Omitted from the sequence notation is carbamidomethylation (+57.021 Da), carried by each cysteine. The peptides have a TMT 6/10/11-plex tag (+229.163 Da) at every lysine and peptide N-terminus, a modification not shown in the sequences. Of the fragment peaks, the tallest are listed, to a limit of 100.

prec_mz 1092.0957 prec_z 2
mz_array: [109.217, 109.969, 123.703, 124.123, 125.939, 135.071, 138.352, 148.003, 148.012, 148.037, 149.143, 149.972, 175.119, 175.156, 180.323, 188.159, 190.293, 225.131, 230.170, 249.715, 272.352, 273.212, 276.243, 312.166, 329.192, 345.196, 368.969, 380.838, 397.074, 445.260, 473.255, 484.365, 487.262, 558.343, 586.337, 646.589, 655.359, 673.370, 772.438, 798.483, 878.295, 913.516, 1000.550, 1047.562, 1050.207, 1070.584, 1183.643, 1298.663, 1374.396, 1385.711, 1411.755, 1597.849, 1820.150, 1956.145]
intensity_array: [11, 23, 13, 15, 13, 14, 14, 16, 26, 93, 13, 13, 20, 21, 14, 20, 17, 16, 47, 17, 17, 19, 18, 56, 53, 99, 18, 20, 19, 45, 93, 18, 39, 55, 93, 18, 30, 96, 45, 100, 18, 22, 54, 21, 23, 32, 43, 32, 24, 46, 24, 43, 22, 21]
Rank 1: DQLSVLDNGVDIVVGTPGR
Match probability: 0.99
Elemental formula: C91[13C]4H160N25[15N]O32
Calculated monoisotopic mass: 2182.1797 Da
Cleavages seen: 13 of 18
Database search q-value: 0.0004
Precursor neutral mass: 2182.177 Da
Matched peaks:
175.12 → y1+
230.17 → cleaved tag
312.17 → y3-NH3+
329.19 → y3+
345.20 → b1+
445.26 → a2+
473.26 → b2+
487.26 → y5+
558.34 → a3+
586.34 → b3+
655.36 → b4-H2O+
673.37 → b4+
772.44 → b5+
798.48 → y8+
913.52 → y9+
1000.55 → b7+
1183.64 → y12+
1298.66 → y13+
1385.71 → b11+
1411.76 → y14+
1597.85 → b13+

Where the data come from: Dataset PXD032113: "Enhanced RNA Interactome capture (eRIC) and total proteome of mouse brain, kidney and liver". Sample organism: Mus musculus. Experimental condition: strain: C57BL/6J; genotype: wild type. Digestion enzyme: trypsin. Run on Orbitrap Fusion Lumos.